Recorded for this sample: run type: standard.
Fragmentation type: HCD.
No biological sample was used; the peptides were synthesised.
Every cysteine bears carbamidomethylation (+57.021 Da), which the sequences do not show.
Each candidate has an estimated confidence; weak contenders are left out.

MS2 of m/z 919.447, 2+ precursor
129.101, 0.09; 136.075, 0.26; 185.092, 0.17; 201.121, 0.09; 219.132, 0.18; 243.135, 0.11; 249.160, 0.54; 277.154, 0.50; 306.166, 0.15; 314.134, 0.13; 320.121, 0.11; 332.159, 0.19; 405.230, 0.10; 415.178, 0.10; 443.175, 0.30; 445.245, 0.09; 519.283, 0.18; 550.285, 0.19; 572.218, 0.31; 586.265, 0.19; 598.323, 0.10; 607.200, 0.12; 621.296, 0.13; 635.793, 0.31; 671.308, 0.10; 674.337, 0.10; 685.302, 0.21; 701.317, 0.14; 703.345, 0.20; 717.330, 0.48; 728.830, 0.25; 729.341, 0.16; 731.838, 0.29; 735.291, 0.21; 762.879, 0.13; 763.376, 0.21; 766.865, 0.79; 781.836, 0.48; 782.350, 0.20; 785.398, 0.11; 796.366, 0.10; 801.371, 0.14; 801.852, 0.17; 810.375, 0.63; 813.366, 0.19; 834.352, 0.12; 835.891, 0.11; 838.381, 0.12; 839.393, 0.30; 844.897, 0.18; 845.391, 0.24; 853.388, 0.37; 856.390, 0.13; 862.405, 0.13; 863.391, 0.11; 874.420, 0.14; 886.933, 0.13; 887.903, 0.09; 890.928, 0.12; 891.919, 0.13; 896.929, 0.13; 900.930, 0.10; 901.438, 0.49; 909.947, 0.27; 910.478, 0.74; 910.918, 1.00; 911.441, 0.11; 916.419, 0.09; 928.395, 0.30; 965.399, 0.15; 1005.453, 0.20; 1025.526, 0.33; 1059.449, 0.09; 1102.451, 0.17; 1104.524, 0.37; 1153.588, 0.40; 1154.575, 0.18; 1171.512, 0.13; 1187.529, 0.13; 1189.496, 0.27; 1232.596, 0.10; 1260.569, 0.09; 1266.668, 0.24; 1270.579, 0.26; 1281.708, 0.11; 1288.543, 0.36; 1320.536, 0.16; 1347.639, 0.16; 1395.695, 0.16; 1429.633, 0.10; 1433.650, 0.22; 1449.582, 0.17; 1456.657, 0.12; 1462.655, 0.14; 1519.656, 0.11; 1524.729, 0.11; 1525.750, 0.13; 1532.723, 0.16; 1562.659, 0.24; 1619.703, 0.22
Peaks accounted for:
219.132 → y2
306.166 → y3
405.230 → y4
1025.526 → y9
1153.588 → y10
1266.668 → y11
1395.695 → y12
1524.729 → y13
762.879 → y13^2
185.092 → b2
314.134 → b3
443.175 → b4
572.218 → b5
685.302 → b6
813.366 → b7
928.395 → b8
1171.512 → b10
586.265 → b10^2
1270.579 → b11
635.793 → b11^2
1433.650 → b12
717.330 → b12^2
1532.723 → b13
766.865 → b13^2
810.375 → b14^2
201.121 → y2-H2O
550.285 → y5-H2O
862.405 → y15-NH3^2
801.371 → b14-H2O^2
844.897 → b15-H2O^2
845.391 → b15-NH3^2
415.178 → a4
910.918 → prec-NH3^2
243.135 → internal EL
136.075 → imm(Y)
763.376 → y13^2 M+1
Proposed peptide: PSEEELQDSRVYVSSL
Estimated probability: 99%
Calculated monoisotopic mass: 1836.8741 Da
Precursor neutral mass: 1836.879 Da
Stretches of unproven order: P1-S2, S9-R10, S15-L16